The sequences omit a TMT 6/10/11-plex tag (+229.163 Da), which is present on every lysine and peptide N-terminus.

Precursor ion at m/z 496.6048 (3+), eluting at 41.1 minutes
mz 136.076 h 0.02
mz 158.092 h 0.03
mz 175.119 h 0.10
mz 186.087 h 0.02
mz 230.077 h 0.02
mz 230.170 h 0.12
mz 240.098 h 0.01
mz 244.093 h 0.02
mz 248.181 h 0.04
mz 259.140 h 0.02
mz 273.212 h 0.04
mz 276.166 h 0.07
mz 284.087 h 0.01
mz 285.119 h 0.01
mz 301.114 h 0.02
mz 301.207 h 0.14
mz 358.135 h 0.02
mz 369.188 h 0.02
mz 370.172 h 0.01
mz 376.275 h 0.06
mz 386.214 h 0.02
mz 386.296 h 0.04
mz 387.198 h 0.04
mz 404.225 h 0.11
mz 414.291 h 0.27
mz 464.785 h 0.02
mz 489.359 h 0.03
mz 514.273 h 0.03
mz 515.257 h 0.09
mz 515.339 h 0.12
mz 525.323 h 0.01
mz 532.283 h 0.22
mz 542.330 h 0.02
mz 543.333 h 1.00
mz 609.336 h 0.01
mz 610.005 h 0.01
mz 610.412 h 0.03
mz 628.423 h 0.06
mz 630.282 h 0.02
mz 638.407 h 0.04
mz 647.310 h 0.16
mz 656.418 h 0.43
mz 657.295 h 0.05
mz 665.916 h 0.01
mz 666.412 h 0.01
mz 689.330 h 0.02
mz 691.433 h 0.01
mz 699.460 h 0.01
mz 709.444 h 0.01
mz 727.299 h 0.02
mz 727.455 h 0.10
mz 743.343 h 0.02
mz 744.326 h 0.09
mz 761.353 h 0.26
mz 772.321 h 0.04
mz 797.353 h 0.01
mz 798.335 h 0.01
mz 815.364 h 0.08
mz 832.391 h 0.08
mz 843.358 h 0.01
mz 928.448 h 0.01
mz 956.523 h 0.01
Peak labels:
175.119	y_1 +R
276.166	y_2 +T
404.225	y_3 +Q
532.283	y_4 +Q
647.310	y_5 +D
761.353	y_6 +N
832.391	y_7 +A
301.207	b_1 +A
414.291	b_2 +L
543.333	b_3 +E
656.418	b_4 +L
727.455	b_5 +A
956.523	b_7 +ND
158.092	y_1-NH3
259.140	y_2-NH3
386.214	y_3-H2O
387.198	y_3-NH3
514.273	y_4-H2O
515.257	y_4-NH3
630.282	y_5-NH3
743.343	y_6-H2O
744.326	y_6-NH3
815.364	y_7-NH3
928.448	y_8-NH3
525.323	b_3-H2O
638.407	b_4-H2O
709.444	b_5-H2O
273.212	a_1
386.296	a_2
515.339	a_3
628.423	a_4
699.460	a_5
186.087	internal-AN
230.077	internal-ND
244.093	internal-DQ
301.114	internal-AND
358.135	internal-NDQ
230.170	cleaved tag
Peptide call: ALELANDQQTR
Confidence: near certain
Mods: only the fixed ones | Monoisotopic mass: 1486.7943 Da | Bonds covered: 10 of 10 | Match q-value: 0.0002 | Neutral mass: 1486.793 Da

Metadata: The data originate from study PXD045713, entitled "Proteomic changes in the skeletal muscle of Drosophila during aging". Sample from Drosophila melanogaster. Recorded for this sample: run type: fraction series; strain: w1118; material: thorax (skeletal muscle), male; mixed conditions: age 1 week and 8 weeks; fraction: 12. Proteins were digested with trypsin. Instrument: Orbitrap Fusion; fragmentation: HCD.